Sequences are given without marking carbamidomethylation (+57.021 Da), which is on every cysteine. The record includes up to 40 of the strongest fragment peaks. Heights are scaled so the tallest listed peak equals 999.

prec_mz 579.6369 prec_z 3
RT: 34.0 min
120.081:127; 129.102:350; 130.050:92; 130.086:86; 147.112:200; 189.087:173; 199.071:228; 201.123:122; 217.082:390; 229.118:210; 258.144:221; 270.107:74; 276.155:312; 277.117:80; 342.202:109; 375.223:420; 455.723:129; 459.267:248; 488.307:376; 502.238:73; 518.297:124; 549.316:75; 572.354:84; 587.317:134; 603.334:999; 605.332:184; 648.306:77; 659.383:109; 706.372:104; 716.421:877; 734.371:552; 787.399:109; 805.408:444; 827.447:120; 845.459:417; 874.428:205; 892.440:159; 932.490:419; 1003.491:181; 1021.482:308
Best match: KLFESEASEIDIVEK
Conf.: confident, 99%
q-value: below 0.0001
Organism: Nezara viridula
Precursor neutral mass: 1735.889 Da
Stretches of unproven order: K1-E4
Ion assignments: 120.08 is imm(F), 129.10 is y1-H2O, 130.09 is y1-NH3, 147.11 is y1, 189.09 is int. ES-CO, 199.07 is int. ES-H2O, 201.12 is int. ID-CO, 217.08 is int. ES, 229.12 is int. ID, 258.14 is y2-H2O, 276.16 is y2, 277.12 is int. FE, 342.20 is int. IDI, 375.22 is y3, 488.31 is y4, 502.24 is b9-H2O²⁺, 518.30 is b4, 587.32 is b5-H2O, 603.33 is y5, 605.33 is b5, 706.37 is a6, 716.42 is y6, 734.37 is b6, 787.40 is b7-H2O, 805.41 is b7, 827.45 is y7-H2O, 845.46 is y7, 874.43 is b8-H2O, 892.44 is b8, 932.49 is y8, 1021.48 is b9
Likely co-fragmented peptide: LAQHVPTLHPTSEELSIGNIR, charge 4, m/z 578.81; its peaks: 459.27 is y4, 549.32 is b5, 572.35 is y5, 659.38 is y6

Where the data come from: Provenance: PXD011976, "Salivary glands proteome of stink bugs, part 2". The material is from Nezara viridula. The peptides come from proteins digested with trypsin. Instrument of acquisition: Q Exactive Plus.